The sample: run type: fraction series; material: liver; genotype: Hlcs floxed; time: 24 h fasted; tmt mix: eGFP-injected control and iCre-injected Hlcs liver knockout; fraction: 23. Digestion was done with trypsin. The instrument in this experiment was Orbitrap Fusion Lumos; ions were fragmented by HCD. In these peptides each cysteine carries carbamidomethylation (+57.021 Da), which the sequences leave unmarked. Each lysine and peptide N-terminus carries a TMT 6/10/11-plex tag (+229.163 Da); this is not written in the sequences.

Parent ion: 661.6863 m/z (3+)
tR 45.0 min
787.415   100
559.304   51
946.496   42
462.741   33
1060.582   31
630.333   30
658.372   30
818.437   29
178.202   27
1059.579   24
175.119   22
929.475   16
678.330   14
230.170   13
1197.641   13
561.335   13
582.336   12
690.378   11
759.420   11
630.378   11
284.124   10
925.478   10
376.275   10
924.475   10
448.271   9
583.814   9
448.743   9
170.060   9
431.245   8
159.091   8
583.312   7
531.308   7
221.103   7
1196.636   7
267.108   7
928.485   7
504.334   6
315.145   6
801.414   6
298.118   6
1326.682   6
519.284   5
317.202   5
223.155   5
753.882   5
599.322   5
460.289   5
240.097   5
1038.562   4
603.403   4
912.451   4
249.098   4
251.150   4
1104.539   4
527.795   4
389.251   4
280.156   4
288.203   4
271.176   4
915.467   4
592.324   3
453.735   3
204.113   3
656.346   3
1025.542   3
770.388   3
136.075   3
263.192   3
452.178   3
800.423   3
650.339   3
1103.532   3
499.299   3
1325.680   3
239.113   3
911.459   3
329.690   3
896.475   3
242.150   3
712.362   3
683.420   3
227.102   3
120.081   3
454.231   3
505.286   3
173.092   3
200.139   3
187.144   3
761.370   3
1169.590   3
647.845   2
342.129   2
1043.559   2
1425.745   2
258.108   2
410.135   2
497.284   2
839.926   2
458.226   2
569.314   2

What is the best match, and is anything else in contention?
SNQVEHLQQETATLR
How sure: 99%

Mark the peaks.
787.415,b5
559.304,b3
946.496,y8
462.741,b6++
1060.582,y9 iso1
658.372,b4
818.437,y7
1059.579,y9
175.119,y1
929.475,y8-NH3
230.170,intact tag
561.335,y5
690.378,y6
759.420,a5
630.378,a4
925.478,b6 iso1
924.475,b6
583.814,b8++ iso1
431.245,b2
583.312,b8++
531.308,a3
1196.636,y10
267.108,EH internal
928.485,y8-H2O
801.414,y7-NH3
519.284,b7++
317.202,b1
223.155,HL-CO internal
460.289,y4
240.097,QE-H2O internal
249.098,EH-H2O internal
251.150,HL internal
389.251,y3
288.203,y2
271.176,y2-NH3
453.735,b6-H2O++
770.388,b5-NH3
800.423,y7-H2O
1325.680,y11
239.113,EH-CO internal
896.475,a6
242.150,LQ internal
454.231,b6-NH3++
173.092,TA internal
258.108,QE internal

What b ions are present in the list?
b1, b2, b3, b4, b5, b6, b7 and b8.